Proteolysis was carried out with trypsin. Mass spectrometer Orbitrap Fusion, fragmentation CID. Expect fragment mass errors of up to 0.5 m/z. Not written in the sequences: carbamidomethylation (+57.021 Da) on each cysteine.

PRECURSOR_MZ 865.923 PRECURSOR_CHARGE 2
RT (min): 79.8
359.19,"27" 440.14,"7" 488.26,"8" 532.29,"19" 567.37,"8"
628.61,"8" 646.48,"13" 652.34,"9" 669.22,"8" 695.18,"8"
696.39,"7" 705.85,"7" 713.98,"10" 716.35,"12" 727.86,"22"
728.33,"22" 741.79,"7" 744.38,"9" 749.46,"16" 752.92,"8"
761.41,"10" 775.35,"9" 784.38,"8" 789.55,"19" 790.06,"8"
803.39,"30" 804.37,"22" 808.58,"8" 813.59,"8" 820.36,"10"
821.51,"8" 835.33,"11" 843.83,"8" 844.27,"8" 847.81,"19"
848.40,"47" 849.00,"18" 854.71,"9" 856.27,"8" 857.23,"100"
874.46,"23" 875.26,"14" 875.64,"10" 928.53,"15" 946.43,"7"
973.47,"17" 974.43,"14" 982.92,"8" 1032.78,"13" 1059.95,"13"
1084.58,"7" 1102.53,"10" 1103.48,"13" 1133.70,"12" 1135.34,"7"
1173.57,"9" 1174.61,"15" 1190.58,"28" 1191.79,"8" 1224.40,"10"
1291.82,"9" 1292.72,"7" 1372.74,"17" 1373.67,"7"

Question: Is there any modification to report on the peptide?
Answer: No, none to report.

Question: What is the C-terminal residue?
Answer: Residue: arginine (R).

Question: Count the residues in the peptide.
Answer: Peptide length = 14 residues.

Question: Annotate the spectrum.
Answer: y4 (567.37) | y6 (808.58) | y9 (1133.70) | y10 (1190.58) | y11 (1291.82) | y11++ (646.48) | y12++ (727.86) | y13++ (784.38) | b3 (440.14) | y10-NH3 (1173.57) | precursor-H2O++ (857.23)

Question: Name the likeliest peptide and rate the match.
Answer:
1) YLYTGPNNLQQYTR | 99%

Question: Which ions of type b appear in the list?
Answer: b3.

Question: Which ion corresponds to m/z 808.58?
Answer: What appears at m/z 808.58 is y6, namely the last 6 residues (LQQYTR), charge 1+.

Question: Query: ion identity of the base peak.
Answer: For m/z 857.23, the assignment is precursor-H2O++: the whole peptide after loss of water.

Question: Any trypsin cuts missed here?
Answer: No missed cleavages.